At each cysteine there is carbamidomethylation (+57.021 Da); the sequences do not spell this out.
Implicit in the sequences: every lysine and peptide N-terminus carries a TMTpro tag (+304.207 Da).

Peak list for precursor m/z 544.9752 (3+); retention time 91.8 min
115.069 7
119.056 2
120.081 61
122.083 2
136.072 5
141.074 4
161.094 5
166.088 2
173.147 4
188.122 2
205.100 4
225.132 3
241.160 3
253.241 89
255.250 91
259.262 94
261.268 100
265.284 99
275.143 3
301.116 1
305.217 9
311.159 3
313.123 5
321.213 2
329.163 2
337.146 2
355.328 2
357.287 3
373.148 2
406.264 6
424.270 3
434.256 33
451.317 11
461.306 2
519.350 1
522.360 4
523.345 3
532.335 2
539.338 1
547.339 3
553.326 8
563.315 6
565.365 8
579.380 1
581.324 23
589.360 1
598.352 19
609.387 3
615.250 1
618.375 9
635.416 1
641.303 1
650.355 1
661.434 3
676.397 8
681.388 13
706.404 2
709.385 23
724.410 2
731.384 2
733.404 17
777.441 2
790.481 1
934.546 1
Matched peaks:
mz,ion
451.317,y1
522.360,y2
609.387,y3
724.410,y4
434.256,b1
581.324,b2
709.385,b3
706.404,y4-H2O
563.315,b2-H2O
406.264,a1
553.326,a2
681.388,a3
120.081,immonium F
Peptide: EFQLSDSAK
Chance of being right: 99%
Could also be: -
Modifications: only the fixed ones; Explained intensity: 23%; Backbone bonds with an ion: 7 of 8; Observed mass: 1631.904 Da

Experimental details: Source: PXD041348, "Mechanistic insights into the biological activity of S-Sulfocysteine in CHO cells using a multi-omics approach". Organism of origin: Cricetulus griseus. Sample conditions: run type: fraction series; strain: CHO-K1 GS; material: cells; extract: tryptic peptides, high pH reversed-phase fraction; fraction: fraction 2. Digestion of the proteins employed trypsin. Instrument of acquisition: timsTOF Pro.